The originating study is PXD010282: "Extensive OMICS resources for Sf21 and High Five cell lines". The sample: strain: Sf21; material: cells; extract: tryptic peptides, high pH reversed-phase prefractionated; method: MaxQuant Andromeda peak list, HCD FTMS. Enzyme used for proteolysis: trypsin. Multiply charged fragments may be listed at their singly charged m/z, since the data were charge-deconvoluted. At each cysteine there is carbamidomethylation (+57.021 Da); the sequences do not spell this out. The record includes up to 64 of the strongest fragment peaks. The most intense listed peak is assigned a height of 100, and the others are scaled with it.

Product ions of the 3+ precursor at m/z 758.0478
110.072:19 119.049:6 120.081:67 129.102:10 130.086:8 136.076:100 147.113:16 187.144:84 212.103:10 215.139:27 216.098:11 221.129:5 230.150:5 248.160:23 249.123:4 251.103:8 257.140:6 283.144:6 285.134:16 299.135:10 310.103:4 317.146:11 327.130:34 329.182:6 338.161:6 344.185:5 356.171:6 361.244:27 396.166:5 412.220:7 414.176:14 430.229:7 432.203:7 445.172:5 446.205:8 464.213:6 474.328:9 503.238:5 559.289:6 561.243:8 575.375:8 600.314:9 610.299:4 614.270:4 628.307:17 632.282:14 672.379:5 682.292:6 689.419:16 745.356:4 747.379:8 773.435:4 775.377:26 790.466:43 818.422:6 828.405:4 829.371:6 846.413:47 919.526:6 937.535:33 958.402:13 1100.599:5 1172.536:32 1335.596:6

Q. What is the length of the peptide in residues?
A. Residue count: 19.

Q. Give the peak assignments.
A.
110.072,imm H
120.081,imm F
129.102,y1-H2O
130.086,y1-NH3
136.076,imm Y
147.113,y1
187.144,a2
212.103,internal PN
215.139,b2
216.098,internal TN
221.129,internal FT-CO
230.150,y2-H2O
248.160,y2
249.123,internal FT
257.140,internal FH-CO
285.134,internal FH
299.135,internal TNT-H2O
317.146,internal TNT
327.130,internal PND
329.182,internal NTI
344.185,b3
356.171,internal HFA
361.244,y3
396.166,internal EFH-H2O
414.176,internal EFH
430.229,internal TNTI
432.203,internal FHF
464.213,internal FTNT
474.328,y4
503.238,internal FHFA
561.243,internal EFHF
575.375,y5
600.314,a5
610.299,b5-H2O
628.307,b5
689.419,y6
747.379,a6
773.435,y7-NH3
775.377,b6
790.466,y7
818.422,a7
828.405,b7-H2O
846.413,b7
919.526,y8-H2O
937.535,y8
1100.599,y9
1172.536,b10
1335.596,b11

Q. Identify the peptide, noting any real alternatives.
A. TLEFHFAPNDYFTNTILTK
Assignment confidence: firm

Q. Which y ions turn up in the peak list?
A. y1, y2, y3, y4, y5, y6, y7, y8 and y9.